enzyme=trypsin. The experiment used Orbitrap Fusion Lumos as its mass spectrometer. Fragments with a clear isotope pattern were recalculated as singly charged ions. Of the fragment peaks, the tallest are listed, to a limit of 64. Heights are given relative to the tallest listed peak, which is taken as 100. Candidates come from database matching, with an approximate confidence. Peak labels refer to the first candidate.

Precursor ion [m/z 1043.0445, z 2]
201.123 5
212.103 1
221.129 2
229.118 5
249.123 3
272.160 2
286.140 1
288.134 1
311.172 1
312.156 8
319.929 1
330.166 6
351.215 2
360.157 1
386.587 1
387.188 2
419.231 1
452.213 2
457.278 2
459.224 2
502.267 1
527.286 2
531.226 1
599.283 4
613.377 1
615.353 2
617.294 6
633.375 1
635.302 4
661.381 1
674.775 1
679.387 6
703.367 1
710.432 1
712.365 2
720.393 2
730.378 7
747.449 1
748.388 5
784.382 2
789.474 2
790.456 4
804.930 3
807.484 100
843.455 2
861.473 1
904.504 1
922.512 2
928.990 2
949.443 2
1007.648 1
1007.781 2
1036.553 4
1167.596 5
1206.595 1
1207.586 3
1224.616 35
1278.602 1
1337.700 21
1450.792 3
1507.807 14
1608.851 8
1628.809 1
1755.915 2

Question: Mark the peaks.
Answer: 201.123 is a2; 212.103 is internal-PN; 221.129 is internal-TF-CO; 229.118 is b2; 249.123 is internal-TF; 272.160 is internal-TGL; 311.172 is internal-PNV; 312.156 is b3-H2O; 330.166 is b3; 351.215 is internal-PPR; 419.231 is internal-FTGL; 457.278 is y4; 459.224 is b4-H2O; 613.377 is y5; 617.294 is b6-H2O; 635.302 is b6; 661.381 is internal-PPRPNV; 710.432 is y6; 720.393 is a7; 730.378 is b7-H2O; 748.388 is b7; 790.456 is y7-NH3; 804.930 is y15^2; 807.484 is y7; 843.455 is b8-H2O; 861.473 is b8; 904.504 is y8-H2O; 922.512 is y8; 928.990 is y17^2; 1036.553 is y9; 1167.596 is y10; 1206.595 is y11-H2O; 1207.586 is y11-NH3; 1224.616 is y11; 1278.602 is b12; 1337.700 is y12; 1450.792 is y13; 1507.807 is y14; 1608.851 is y15; 1628.809 is b15; 1755.915 is y16

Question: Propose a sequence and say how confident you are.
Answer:
#1 DLTFTGLIGMNDPPRPNVK, probability 0.99

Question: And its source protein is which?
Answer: Calcium-transporting ATPase 1 (PMR1, P13586), residues 569 to 587.

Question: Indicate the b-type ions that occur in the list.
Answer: b2, b3, b6, b7, b8, b12 and b15.